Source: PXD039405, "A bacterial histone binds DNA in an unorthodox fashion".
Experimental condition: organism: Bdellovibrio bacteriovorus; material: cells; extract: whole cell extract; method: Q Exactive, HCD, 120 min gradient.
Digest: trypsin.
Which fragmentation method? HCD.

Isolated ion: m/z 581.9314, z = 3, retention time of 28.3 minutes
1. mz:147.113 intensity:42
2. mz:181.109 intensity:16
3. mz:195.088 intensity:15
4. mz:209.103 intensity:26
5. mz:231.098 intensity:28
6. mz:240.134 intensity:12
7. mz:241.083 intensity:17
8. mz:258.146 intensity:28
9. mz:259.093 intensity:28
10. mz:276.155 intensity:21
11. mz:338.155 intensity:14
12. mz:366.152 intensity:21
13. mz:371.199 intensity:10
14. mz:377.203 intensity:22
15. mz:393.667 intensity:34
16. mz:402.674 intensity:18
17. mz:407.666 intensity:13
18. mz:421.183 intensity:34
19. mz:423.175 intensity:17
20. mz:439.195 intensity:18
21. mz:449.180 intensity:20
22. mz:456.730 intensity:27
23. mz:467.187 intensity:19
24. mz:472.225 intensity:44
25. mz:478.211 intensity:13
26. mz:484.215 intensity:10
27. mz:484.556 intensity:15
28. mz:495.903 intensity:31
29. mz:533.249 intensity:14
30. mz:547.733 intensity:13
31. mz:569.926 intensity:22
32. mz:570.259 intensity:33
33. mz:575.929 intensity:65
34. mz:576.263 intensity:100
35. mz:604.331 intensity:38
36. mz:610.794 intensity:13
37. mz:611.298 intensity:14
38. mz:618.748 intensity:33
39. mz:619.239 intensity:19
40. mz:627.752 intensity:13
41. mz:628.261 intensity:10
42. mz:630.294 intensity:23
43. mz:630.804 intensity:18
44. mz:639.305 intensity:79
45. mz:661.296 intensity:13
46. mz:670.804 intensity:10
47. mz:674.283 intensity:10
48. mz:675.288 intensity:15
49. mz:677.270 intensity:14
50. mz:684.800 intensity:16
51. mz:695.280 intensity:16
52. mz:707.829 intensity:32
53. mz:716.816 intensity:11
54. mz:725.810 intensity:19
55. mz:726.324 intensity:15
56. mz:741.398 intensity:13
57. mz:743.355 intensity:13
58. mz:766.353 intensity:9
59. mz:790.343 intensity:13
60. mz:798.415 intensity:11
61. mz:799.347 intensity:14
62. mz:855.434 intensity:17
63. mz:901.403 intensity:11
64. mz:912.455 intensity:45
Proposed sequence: EEAHGGGGHGGGHGGLTEK
Conf.: near certain, 99%
Modified residues: none | Calculated monoisotopic mass: 1742.7721 Da | Precursor mass error: +0.2 ppm | Species: Bdellovibrio bacteriovorus | Neutral mass: 1742.772 Da | Cleavage: one end was not made by the enzyme | Residues the ladder does not order: none
Interpreted peaks:
147.113 → y1
181.109 → AH-CO internal
195.088 → HG internal
209.103 → AH internal
231.098 → a2
241.083 → b2-H2O
258.146 → y2-H2O
259.093 → b2
276.155 → y2
371.199 → y7++
377.203 → y3
407.666 → b9-H2O++
439.195 → a4
449.180 → b4-H2O
456.730 → y10++
467.187 → b4
472.225 → y16+++
495.903 → y17+++
575.929 → precursor-H2O+++
576.263 → precursor-NH3+++
604.331 → y6
610.794 → y14++
611.298 → y14++ isotope
618.748 → b15-H2O++
627.752 → b15++
630.294 → y15-H2O++
639.305 → y15++
675.288 → b16-H2O++
677.270 → b8-H2O
695.280 → b8
707.829 → y16++
725.810 → b17-H2O++
741.398 → y7
743.355 → y17++
790.343 → b18-H2O++
798.415 → y8
799.347 → b18++
855.434 → y9
912.455 → y10